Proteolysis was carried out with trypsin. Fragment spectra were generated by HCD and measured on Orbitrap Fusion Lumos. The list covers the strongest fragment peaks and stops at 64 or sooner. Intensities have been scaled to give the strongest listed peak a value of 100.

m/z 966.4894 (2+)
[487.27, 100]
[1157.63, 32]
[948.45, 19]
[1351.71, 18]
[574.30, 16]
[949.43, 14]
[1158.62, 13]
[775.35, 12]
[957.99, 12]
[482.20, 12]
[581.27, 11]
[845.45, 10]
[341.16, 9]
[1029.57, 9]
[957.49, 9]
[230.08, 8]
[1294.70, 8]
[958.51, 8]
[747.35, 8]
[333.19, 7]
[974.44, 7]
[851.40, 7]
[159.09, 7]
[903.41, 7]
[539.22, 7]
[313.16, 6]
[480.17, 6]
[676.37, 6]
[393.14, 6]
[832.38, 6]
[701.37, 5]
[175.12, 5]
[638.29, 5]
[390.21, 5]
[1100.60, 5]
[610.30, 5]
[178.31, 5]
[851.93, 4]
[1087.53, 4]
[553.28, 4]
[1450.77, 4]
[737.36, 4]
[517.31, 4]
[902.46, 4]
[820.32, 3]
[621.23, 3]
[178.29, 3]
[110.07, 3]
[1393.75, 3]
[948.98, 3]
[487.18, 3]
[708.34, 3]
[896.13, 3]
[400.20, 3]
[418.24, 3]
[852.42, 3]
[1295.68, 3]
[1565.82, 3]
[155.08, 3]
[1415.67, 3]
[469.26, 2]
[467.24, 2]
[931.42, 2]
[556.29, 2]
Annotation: 110.07 is Imm-H, 175.12 is y1, 418.24 is y4, 482.20 is b5, 517.31 is y5, 553.28 is a6, 581.27 is b6, 676.37 is y14++, 708.34 is b15++, 747.35 is a7, 775.35 is b7, 832.38 is b8, 845.45 is y9, 851.93 is y17++, 902.46 is y18++, 903.41 is b9, 957.49 is precursor-H2O++, 957.99 is precursor-H2O++ isotope, 974.44 is b10, 1029.57 is y11, 1087.53 is b11, 1100.60 is y12, 1157.63 is y13, 1351.71 is y14, 1415.67 is b15, 1450.77 is y15, 1565.82 is y16
Leading candidate: AGTHDVH[Carbamidomethyl]GAALGAAEVAATR - medium, 70%